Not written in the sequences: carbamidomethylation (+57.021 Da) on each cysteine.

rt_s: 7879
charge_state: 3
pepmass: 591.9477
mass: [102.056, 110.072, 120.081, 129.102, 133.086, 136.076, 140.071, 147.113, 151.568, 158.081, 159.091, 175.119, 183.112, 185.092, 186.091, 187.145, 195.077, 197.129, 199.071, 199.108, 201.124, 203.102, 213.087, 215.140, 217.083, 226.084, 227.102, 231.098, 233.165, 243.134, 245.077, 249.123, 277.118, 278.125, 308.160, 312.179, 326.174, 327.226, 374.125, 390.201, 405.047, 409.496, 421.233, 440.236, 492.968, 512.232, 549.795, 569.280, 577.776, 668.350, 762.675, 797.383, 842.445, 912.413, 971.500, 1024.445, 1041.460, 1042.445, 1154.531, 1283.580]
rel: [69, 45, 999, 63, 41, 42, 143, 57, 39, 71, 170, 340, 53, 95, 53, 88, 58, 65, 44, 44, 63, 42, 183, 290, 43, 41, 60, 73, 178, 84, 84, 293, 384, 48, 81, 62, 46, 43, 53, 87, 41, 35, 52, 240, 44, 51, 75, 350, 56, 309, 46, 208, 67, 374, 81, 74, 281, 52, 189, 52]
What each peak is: 175.119: y1, 312.179: y2, 440.236: y3, 569.280: y4, 668.350: y5, 797.383: y6, 912.413: y7, 1041.460: y8, 1154.531: y9, 577.776: y9^2+, 1283.580: y10, 231.098: b2, 1024.445: y8-NH3, 512.232: y8-H2O^2+, 213.087: b2-H2O, 326.174: b3-H2O, 102.056: a1, 203.102: a2, 187.145: int. TI-CO, 197.129: int. TI-H2O, 215.140: int. TI, 217.083: int. ED-CO, 243.134: int. EL, 245.077: int. ED, 249.123: int. FE-CO, 277.118: int. FE, 390.201: int. IFE, 110.072: imm(H), 120.081: imm(F)
Best hit: ETIFELEDEVEQHR
Match probability: 0.75
Alternatives: ETIFELEDQ[+0.9840]VEQHR (confidence 0.10)
More than one sequence is compatible with the scan.

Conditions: Species: Homo sapiens. Sample conditions: material: primary fibroblasts; treatment: untreated control; extract: nuclear protein fraction; method: LC-MS/MS Q Exactive, data-dependent, label-free. Digestion of the proteins employed trypsin. Precursor fragmentation: HCD.